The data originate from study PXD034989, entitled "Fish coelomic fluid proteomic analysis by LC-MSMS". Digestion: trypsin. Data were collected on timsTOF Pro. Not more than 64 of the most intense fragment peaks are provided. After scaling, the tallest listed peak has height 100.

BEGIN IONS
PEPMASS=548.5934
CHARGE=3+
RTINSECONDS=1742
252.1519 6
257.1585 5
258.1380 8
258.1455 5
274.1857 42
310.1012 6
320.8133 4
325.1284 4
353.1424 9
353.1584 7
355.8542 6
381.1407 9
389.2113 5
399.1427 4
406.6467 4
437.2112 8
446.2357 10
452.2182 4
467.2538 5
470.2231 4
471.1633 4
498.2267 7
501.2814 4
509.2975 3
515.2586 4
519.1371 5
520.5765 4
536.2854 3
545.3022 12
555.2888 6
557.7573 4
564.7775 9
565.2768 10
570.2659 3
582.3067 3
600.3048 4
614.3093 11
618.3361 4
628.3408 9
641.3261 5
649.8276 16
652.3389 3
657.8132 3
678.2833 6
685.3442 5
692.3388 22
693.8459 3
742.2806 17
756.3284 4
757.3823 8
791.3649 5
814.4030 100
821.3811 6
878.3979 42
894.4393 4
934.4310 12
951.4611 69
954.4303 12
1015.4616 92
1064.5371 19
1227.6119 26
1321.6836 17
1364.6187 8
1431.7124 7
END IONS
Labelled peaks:
- 274.1857: y2 +VR
- 389.2113: y3 +D
- 446.2357: y4 +G
- 545.3022: y5 +V
- 692.3388: y6 +M(ox)
- 821.3811: y7 +E
- 878.3979: y8 +G
- 1015.4616: y9 +H
- 564.7775: y10 2+ +I
- 1227.6119: y11 +V
- 614.3093: y11 2+
- 649.8276: y12 2+ +A
- 257.1585: y2-NH3
- 628.3408: y6-CH4SO
- 757.3823: y7-CH4SO
- 814.4030: y8-CH4SO
- 951.4611: y9-CH4SO
- 582.3067: y11-CH4SO 2+
- 1321.6836: y13-CH4SO
- 934.4310: b9-H2O
- 258.1455: internal SAV
- 437.2112: internal IHGE
- 471.1633: internal HGEM(ox)
- 565.2768: y10 2+ isotope
Assignment: EESAVIHGEM(ox)VGDVR (prob. 0.99)
Modified residues: oxidation on M10; Precursor mass error: -2.3 ppm; Matched intensity: 70%; Cleavages seen: 11 of 14; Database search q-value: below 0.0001; Measured neutral mass: 1642.758 Da; Residues the ladder does not order: E1-S3, V14-R15